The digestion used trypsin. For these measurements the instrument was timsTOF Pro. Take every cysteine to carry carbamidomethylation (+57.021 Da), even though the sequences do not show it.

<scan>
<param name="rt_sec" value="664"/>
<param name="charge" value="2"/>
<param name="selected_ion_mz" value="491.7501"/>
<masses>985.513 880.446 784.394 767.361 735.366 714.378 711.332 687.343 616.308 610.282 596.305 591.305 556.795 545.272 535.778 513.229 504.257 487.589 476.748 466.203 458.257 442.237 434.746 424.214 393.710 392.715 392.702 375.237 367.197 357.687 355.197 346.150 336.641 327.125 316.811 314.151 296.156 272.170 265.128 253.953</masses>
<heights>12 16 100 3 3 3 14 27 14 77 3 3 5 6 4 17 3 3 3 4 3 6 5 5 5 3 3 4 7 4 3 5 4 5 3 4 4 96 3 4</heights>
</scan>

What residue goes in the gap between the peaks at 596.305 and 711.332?
The interval measures 115.027 and matches aspartate (D), residue mass 115.027.

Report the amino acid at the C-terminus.
Residue: arginine (R).

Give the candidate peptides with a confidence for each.
TPPAASADPR (secure, 99%)

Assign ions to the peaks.
272.170 y2 | 296.156 b3 | 367.197 b4 | 392.702 y8(2+) | 513.229 int. PAASAD | 545.272 y5 | 596.305 b7 | 616.308 y6 | 687.343 y7 | 711.332 b8 | 767.361 y8-17 | 784.394 y8

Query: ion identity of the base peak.
m/z 784.394 represents y8, namely the last 8 residues (PAASADPR), charge 1+.